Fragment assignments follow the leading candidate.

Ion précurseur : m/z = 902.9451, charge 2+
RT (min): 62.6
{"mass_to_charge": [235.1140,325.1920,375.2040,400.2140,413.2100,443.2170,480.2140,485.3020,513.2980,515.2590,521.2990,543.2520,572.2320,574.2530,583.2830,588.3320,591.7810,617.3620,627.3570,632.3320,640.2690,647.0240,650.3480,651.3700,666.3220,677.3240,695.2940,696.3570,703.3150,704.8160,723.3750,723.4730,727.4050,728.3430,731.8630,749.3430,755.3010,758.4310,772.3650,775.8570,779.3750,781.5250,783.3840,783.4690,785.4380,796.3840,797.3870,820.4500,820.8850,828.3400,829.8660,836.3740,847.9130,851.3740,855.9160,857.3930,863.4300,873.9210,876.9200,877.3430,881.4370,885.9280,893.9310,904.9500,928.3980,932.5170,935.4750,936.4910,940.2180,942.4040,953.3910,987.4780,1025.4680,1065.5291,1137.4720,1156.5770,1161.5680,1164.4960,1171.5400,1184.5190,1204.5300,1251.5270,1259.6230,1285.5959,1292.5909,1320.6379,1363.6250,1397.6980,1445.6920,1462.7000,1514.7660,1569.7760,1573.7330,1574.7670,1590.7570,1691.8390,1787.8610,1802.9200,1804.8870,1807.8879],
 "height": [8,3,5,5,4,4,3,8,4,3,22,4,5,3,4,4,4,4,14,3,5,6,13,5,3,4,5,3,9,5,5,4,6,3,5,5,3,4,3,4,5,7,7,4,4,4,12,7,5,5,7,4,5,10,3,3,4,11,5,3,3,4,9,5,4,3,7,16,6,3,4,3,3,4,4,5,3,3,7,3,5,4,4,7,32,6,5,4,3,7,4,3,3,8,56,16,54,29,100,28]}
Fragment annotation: 521.2990 y4, 650.3480 y5 +E, 820.4500 y7 +GL, 935.4750 y8 +D, 1292.5909 y11 +NNE, 1462.7000 y13 +GL, 731.8630 y13^2, 1590.7570 y14 +Q, 1691.8390 y15 +T, 400.2140 b4, 513.2980 b5 +L, 627.3570 b6 +N, 1397.6980 b13, 632.3320 y5-18, 1445.6920 y13-17, 1573.7330 y14-17, 325.1920 b3-18, 723.3750 b7-18, 1025.4680 b10-17, 485.3020 a5, 893.9310 precursor-18^2, 1804.8870 precursor, 413.2100 int. QGLN
Best match: ITQGLNNEDGLELNFK
Estimated probability: 0.99
Molecular formula: C78H125N21O28
Error: -13.6 ppm
Bonds covered: 11 of 15
Order not fixed by the main ion series: N7-E8, G10-L11, N14-K16

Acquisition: Digestion was done with trypsin. The experiment used timsTOF Pro as its mass spectrometer.